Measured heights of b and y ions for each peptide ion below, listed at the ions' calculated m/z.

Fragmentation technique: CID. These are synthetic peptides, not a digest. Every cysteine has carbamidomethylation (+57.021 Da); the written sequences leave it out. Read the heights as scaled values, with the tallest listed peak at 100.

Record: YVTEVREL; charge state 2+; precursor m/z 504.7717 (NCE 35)
263.139	32	b2
364.187	7	b3
373.706	5	y6²⁺
374.703	2	b6²⁺
417.246	8	y3
439.224	3	b7²⁺
493.229	4	b4
516.314	12	y4
592.298	3	b5
645.357	10	y5
746.404	100	y6
748.399	4	b6
845.473	1	y7
877.441	3	b7

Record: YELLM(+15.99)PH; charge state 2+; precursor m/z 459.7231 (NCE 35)
156.077	2	y1
253.130	9	y2
293.113	70	b2
313.670	2	y5²⁺
400.165	11	y3
406.197	18	b3
513.249	28	y4
519.281	6	b4
626.333	100	y5
666.317	5	b5
755.376	4	y6

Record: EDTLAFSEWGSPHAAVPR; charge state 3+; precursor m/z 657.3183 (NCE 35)
245.077	1	b2
272.172	2	y2
325.690	18	y6²⁺
346.124	4	b3
374.217	5	y7²⁺
417.733	34	y8²⁺
442.277	7	y4
446.243	12	y9²⁺
459.209	3	b4
513.314	12	y5
530.246	10	b5
539.283	16	y10²⁺
603.804	22	y11²⁺
647.320	100	y12²⁺
650.373	2	y6
677.314	6	b6
720.855	68	y13²⁺
729.320	1	b13²⁺
747.426	6	y7
756.373	44	y14²⁺
764.346	3	b7
812.915	13	y15²⁺
834.458	2	y8
863.439	14	y16²⁺
891.480	1	y9
893.389	3	b8
920.952	1	y17²⁺
1079.468	2	b9
1136.490	9	b10